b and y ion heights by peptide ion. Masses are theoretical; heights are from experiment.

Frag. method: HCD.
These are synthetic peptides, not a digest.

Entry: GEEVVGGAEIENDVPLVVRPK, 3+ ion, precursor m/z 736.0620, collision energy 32
BEGIN PEAKS
147.113 : 7 <y1>
187.071 : 64 <b2>
244.166 : 6 <y2>
316.114 : 72 <b3>
400.267 : 16 <y3>
404.774 : 16 <y7^2>
415.182 : 36 <b4>
499.335 : 13 <y4>
514.251 : 6 <b5>
598.404 : 15 <y5>
633.364 : 6 <y11^2>
689.906 : 4 <y12^2>
711.488 : 7 <y6>
808.540 : 100 <y7>
818.457 : 10 <y15^2>
846.968 : 36 <y16^2>
896.502 : 25 <y17^2>
907.609 : 13 <y8>
946.036 : 6 <y18^2>
1010.557 : 3 <y19^2>
1022.636 : 10 <y9>
1136.679 : 22 <y10>
1265.721 : 23 <y11>
1378.805 : 7 <y12>
END PEAKS

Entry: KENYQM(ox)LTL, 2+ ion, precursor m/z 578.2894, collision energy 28
BEGIN PEAKS
132.102 : 32 <y1>
233.150 : 84 <y2>
258.145 : 5 <b2>
332.158 : 26 <b5^2>
346.234 : 4 <y3>
372.188 : 6 <b3>
405.676 : 88 <b6^2>
462.218 : 5 <b7^2>
493.269 : 6 <y4>
512.742 : 100 <b8^2>
535.251 : 11 <b4>
621.328 : 3 <y5>
663.310 : 39 <b5>
810.345 : 68 <b6>
923.429 : 79 <b7>
1024.477 : 29 <b8>
END PEAKS

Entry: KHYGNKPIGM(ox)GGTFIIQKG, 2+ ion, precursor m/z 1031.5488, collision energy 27
BEGIN PEAKS
204.134 : 11 <y2>
266.161 : 14 <b2>
332.193 : 23 <y3>
429.224 : 20 <b3>
445.277 : 24 <y4>
728.384 : 55 <b6>
752.872 : 19 <b14^2>
809.414 : 49 <b15^2>
865.956 : 75 <b16^2>
898.972 : 36 <y17^2>
929.985 : 100 <b17^2>
967.501 : 76 <y18^2>
994.033 : 96 <b18^2>
1142.578 : 16 <b10>
1334.714 : 29 <y13>
END PEAKS

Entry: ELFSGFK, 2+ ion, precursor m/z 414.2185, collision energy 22
BEGIN PEAKS
147.113 : 10 <y1>
243.134 : 9 <b2>
293.155 : 52 <y5^2>
294.181 : 6 <y2>
349.697 : 3 <y6^2>
351.203 : 43 <y3>
438.235 : 100 <y4>
585.303 : 85 <y5>
698.387 : 3 <y6>
END PEAKS

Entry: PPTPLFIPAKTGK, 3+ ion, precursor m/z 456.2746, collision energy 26
BEGIN PEAKS
147.113 : 1 <y1>
204.134 : 1 <y2>
296.160 : 6 <b3>
301.187 : 44 <y6^2>
305.182 : 5 <y3>
357.729 : 2 <y7^2>
393.213 : 1 <b4>
433.277 : 4 <y4>
504.314 : 7 <y5>
506.297 : 27 <b5>
536.332 : 4 <y10^2>
586.856 : 1 <y11^2>
601.367 : 100 <y6>
653.366 : 74 <b6>
714.451 : 4 <y7>
766.450 : 13 <b7>
861.519 : 2 <y8>
1071.656 : 1 <y10>
END PEAKS

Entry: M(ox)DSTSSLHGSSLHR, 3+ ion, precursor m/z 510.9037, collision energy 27
BEGIN PEAKS
175.119 : 8 <y1>
263.070 : 28 <b2>
312.178 : 3 <y2>
328.677 : 1 <y6^2>
350.102 : 5 <b3>
397.207 : 29 <y7^2>
438.182 : 4 <b8^2>
453.749 : 7 <y8^2>
497.265 : 18 <y9^2>
512.294 : 5 <y4>
540.781 : 46 <y10^2>
591.305 : 48 <y11^2>
599.326 : 7 <y5>
634.821 : 100 <y12^2>
656.347 : 40 <y6>
692.334 : 55 <y13^2>
738.297 : 1 <b7>
793.406 : 13 <y7>
906.490 : 1 <y8>
END PEAKS

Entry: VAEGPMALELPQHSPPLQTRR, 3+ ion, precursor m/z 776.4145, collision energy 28
BEGIN PEAKS
171.113 : 66 <b2>
175.119 : 8 <y1>
300.155 : 12 <b3>
357.177 : 13 <b4>
434.262 : 10 <y7^2>
477.778 : 6 <y8^2>
546.307 : 4 <y9^2>
585.270 : 3 <b6>
656.307 : 6 <b7>
658.863 : 46 <y11^2>
715.405 : 31 <y12^2>
769.391 : 3 <b8>
779.926 : 63 <y13^2>
836.468 : 100 <y14^2>
867.516 : 2 <y7>
871.987 : 63 <y15^2>
898.434 : 2 <b9>
937.507 : 21 <y16^2>
986.033 : 80 <y17^2>
1014.544 : 94 <y18^2>
1079.065 : 58 <y19^2>
1114.584 : 23 <y20^2>
END PEAKS

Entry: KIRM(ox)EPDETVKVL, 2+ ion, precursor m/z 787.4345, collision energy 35
BEGIN PEAKS
132.102 : 5 <y1>
231.170 : 14 <y2>
359.265 : 59 <y3>
398.287 : 11 <b3>
443.726 : 29 <b7^2>
458.334 : 6 <y4>
508.247 : 30 <b8^2>
558.771 : 100 <b9^2>
608.306 : 74 <b10^2>
672.353 : 63 <b11^2>
674.365 : 22 <b5>
721.887 : 56 <b12^2>
723.387 : 15 <y12^2>
886.445 : 33 <b7>
1015.488 : 15 <b8>
1116.535 : 20 <b9>
1215.604 : 51 <b10>
END PEAKS